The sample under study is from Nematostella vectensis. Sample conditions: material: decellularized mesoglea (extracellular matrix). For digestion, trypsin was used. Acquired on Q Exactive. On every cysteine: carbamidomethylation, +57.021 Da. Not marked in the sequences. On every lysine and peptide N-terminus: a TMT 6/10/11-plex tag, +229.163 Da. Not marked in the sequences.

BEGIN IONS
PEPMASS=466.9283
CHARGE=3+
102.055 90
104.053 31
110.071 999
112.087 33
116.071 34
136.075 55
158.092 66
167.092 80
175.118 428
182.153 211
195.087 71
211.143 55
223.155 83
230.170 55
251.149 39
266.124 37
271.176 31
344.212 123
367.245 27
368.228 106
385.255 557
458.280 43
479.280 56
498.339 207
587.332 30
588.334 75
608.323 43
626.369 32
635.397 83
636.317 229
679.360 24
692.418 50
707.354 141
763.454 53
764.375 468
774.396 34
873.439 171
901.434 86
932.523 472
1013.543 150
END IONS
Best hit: NYEAGHIPLR
Chance of being right: 99%
Competing matches: n/a
Matched intensity: 80% | Cleavages seen: 7 of 9 | Source protein: Methionine aminopeptidase 2 (NEMVEDRAFT_v1g181577, A7RT23) | Neutral mass: 1397.763 Da | Order taken from the database: Y2-E3, P8-L9
Fragment annotation: 102.055 (immonium E); 110.071 (immonium H); 112.087 (immonium R-NH3); 136.075 (immonium Y); 158.092 (y1-NH3); 167.092 (GH-CO internal); 175.118 (y1); 195.087 (GH internal); 211.143 (IP internal); 223.155 (HI-CO internal); 230.170 (tag ion); 251.149 (HI internal); 266.124 (AGH internal); 271.176 (y2-NH3); 344.212 (b1); 367.245 (y3-H2O); 368.228 (y3-NH3); 385.255 (y3); 479.280 (a2); 498.339 (y4); 608.323 (a3); 635.397 (y5); 636.317 (b3); 679.360 (a4); 692.418 (y6); 707.354 (b4); 763.454 (y7); 764.375 (b5); 873.439 (a6); 901.434 (b6)